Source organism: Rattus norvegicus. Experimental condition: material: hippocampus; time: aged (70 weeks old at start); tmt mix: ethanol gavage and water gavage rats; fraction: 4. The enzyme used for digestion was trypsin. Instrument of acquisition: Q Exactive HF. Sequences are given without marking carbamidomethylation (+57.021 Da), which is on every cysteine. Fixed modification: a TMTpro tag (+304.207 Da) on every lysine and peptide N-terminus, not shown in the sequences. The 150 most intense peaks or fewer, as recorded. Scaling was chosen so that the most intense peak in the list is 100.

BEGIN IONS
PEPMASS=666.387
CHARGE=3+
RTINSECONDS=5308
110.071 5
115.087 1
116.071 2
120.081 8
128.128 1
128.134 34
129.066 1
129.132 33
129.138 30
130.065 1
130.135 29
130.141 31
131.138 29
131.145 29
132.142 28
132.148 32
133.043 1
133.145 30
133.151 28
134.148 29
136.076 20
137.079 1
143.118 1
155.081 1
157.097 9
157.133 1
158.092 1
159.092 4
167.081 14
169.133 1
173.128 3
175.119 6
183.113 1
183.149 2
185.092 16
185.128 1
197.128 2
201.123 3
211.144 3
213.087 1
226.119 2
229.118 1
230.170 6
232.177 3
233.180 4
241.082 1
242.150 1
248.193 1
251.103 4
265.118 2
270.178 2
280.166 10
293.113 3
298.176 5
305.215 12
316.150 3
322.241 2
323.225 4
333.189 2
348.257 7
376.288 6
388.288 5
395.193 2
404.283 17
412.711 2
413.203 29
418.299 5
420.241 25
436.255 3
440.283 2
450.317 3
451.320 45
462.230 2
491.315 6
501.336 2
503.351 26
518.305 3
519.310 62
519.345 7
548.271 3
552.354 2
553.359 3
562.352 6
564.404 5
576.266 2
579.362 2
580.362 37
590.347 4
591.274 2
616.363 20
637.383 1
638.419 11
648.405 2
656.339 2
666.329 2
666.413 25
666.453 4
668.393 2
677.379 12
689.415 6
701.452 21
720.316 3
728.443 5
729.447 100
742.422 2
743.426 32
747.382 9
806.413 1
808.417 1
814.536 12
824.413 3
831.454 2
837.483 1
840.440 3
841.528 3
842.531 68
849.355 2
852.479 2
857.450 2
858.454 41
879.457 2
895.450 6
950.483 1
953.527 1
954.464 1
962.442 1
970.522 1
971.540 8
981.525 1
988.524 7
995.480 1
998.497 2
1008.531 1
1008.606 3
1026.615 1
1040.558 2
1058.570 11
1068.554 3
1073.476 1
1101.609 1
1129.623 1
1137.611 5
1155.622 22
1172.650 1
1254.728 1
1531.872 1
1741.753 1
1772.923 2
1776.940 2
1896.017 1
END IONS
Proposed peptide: DVPLLPSLDYEK
Confidence in the match: 99%
Calculated mass: 1996.1378 Da; Intensity explained: 76%; Measured neutral mass: 1996.139 Da
Peak identities:
tag reporter 128.128
tag reporter 128.134
tag reporter 129.132
tag reporter 129.138
tag reporter 130.135
tag reporter 130.141
tag reporter 131.138
tag reporter 131.145
tag reporter 132.142
tag reporter 132.148
tag reporter 133.145
tag reporter 133.151
tag reporter 134.148
imm Y 136.076
imm Y isotope 137.079
internal PS-CO 157.097
internal PS-H2O 167.081
internal VP-CO 169.133
internal SL-CO 173.128
internal SL-H2O 183.113
internal PL-CO 183.149
internal PS 185.092
internal VP 197.128
internal SL 201.123
internal PL 211.144
internal LD 229.118
internal YE-CO 265.118
internal LPS-H2O 280.166
internal YE 293.113
internal LPS 298.176
cleaved tag 305.215
internal SLD 316.150
internal PSLD 413.203
b1 420.241
y1 451.320
a2 491.315
b2 519.310
y2-H2O 562.352
internal PSLDY 576.266
y2 580.362
b3 616.363
a4 701.452
b4 729.447
y3 743.426
a5 814.536
y4-H2O 840.440
b5 842.531
y4 858.454
y5-H2O 953.527
y5 971.540
b7-H2O 1008.606
b7 1026.615
y6-H2O 1040.558
y6 1058.570
y7-H2O 1137.611
y7 1155.622
b9 1254.728